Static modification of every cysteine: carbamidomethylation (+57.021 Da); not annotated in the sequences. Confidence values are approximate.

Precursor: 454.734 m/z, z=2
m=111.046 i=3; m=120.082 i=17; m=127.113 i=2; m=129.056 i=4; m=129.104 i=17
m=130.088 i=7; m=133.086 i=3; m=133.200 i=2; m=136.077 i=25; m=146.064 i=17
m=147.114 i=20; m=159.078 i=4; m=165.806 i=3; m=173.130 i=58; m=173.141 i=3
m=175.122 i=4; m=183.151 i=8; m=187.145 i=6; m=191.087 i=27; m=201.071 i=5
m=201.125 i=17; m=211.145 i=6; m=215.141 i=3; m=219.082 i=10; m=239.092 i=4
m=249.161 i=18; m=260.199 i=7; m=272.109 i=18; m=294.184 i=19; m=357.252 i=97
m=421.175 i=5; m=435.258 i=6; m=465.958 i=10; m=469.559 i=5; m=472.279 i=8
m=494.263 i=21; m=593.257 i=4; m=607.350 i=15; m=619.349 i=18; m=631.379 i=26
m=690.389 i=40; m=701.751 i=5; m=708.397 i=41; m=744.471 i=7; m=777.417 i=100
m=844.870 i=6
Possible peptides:
1. MSAFDPLK (confidence 99%)
Formula: C41H65N9O12S
Theoretical neutral mass: 907.4473 Da
Protein's organism: Homo sapiens
Neutral mass: 907.453 Da
Annotation:
m=111.046 i=3 = ?; m=120.082 i=17 = imm F; m=127.113 i=2 = ?; m=129.056 i=4 = ?; m=129.104 i=17 = y1-18
m=130.088 i=7 = y1-17; m=133.086 i=3 = ?; m=133.200 i=2 = ?; m=136.077 i=25 = ?; m=146.064 i=17 = ?
m=147.114 i=20 = y1; m=159.078 i=4 = int. SA; m=165.806 i=3 = ?; m=173.130 i=58 = ?; m=173.141 i=3 = ?
m=175.122 i=4 = ?; m=183.151 i=8 = int. PL-28; m=187.145 i=6 = ?; m=191.087 i=27 = a2; m=201.071 i=5 = b2-18
m=201.125 i=17 = ?; m=211.145 i=6 = int. PL; m=215.141 i=3 = ?; m=219.082 i=10 = b2; m=239.092 i=4 = ?
m=249.161 i=18 = ?; m=260.199 i=7 = y2; m=272.109 i=18 = b3-18; m=294.184 i=19 = ?; m=357.252 i=97 = y3
m=421.175 i=5 = int. SAFD; m=435.258 i=6 = ?; m=465.958 i=10 = ?; m=469.559 i=5 = ?; m=472.279 i=8 = y4
m=494.263 i=21 = ?; m=593.257 i=4 = ?; m=607.350 i=15 = ?; m=619.349 i=18 = y5; m=631.379 i=26 = ?
m=690.389 i=40 = y6; m=701.751 i=5 = ?; m=708.397 i=41 = ?; m=744.471 i=7 = ?; m=777.417 i=100 = y7
m=844.870 i=6 = ?

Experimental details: This sample is of Homo sapiens origin. The peptide ions were fragmented by HCD.